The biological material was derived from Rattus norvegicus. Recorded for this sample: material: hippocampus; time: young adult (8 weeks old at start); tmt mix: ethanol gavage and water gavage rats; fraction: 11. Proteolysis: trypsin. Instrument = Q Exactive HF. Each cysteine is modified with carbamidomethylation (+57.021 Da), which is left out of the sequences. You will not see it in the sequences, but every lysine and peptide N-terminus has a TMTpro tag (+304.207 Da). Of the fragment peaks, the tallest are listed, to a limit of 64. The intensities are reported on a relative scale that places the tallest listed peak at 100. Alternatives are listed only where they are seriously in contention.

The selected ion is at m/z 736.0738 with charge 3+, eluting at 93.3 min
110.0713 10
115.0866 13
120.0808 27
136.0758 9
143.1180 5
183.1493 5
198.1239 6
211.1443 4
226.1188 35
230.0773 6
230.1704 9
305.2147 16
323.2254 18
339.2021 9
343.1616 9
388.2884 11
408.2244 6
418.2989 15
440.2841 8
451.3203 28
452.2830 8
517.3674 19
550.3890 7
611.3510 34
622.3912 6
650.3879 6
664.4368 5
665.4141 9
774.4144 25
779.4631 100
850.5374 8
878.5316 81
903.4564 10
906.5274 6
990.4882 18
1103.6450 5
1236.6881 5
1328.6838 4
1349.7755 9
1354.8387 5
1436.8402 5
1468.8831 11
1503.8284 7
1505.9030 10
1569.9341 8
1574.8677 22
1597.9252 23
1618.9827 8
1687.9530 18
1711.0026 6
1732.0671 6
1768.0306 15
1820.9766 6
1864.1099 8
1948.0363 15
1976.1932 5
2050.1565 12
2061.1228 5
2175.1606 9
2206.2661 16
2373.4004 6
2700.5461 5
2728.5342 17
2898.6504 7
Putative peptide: LVFDVPQLSEYCK - 99%
Modified residues: only the fixed ones
Chemical formula: C89[13C]14H162N18[15N]4O28S
Precursor neutral mass: 2205.200 Da
Peak identities: y1 451.3203, y2 611.3510, y3 774.4144, y4 903.4564, y5 990.4882, y8 1328.6838, b1 418.2989, b2 517.3674, b3 664.4368, b4 779.4631, b5 878.5316, b7 1103.6450, a5 850.5374, internal PQ-CO 198.1239, internal PQ 226.1188, internal PQL 339.2021, Imm-F 120.0808, Imm-Y 136.0758, cleaved tag 305.2147